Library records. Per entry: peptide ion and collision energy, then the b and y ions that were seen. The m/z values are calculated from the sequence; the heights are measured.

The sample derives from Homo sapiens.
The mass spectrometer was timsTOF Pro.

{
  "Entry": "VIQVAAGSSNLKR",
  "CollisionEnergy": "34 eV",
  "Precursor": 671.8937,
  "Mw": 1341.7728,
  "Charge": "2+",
  "peaks": {"341.218": [100, "b3"], "440.287": [55, "b4"], "511.324": [21, "b5"], "530.341": [31, "y4"], "582.361": [26, "b6"], "617.373": [17, "y5"], "639.382": [36, "b7"], "704.405": [18, "y6"], "761.426": [54, "y7"], "832.464": [20, "y8"], "903.501": [74, "y9"], "1002.569": [15, "y10"], "1130.628": [18, "y11"]}
}

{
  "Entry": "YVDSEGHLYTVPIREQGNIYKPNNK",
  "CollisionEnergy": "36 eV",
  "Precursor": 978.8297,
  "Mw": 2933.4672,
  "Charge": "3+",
  "peaks": {"472.251": [16, "y4"], "651.262": [31, "b6"], "788.321": [95, "b7"], "835.952": [28, "y14^2"], "936.010": [100, "y16^2"], "1074.084": [41, "y18^2"], "1168.071": [64, "b20^2"], "1232.119": [39, "b21^2"]}
}

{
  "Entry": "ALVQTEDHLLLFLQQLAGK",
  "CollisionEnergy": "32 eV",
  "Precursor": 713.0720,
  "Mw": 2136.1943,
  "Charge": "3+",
  "peaks": {"284.197": [74, "b3"], "379.232": [66, "y7^2"], "447.719": [27, "b8^2"], "516.314": [36, "y5"], "560.803": [47, "b10^2"], "644.373": [44, "y6"], "690.880": [19, "b12^2"], "690.922": [26, "y12^2"], "747.422": [40, "b13^2"], "757.457": [31, "y7"], "812.956": [84, "y14^2"], "863.480": [45, "y15^2"], "894.432": [48, "b8"], "904.525": [33, "y8"], "927.510": [42, "y16^2"], "967.541": [29, "b17^2"], "977.044": [100, "y17^2"], "1007.516": [25, "b9"], "1017.609": [52, "y9"], "1120.600": [11, "b10"], "1130.693": [28, "y10"], "1233.684": [21, "b11"], "1495.863": [25, "y13"]}
}

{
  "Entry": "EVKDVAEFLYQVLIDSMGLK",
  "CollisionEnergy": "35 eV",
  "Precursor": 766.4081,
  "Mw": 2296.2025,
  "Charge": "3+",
  "peaks": {"317.218": [100, "y3"], "516.274": [46, "b9^2"], "535.291": [46, "y5"], "571.309": [33, "b5"], "597.806": [87, "b10^2"], "642.346": [16, "b6"], "650.318": [93, "y6"], "661.835": [51, "b11^2"], "711.369": [94, "b12^2"], "763.402": [96, "y7"], "771.388": [93, "b7"], "876.486": [87, "y8"], "918.457": [51, "b8"], "975.554": [28, "y9"], "1031.541": [60, "b9"], "1103.613": [13, "y10"], "1194.604": [49, "b10"], "1266.676": [48, "y11"], "1322.663": [13, "b11"]}
}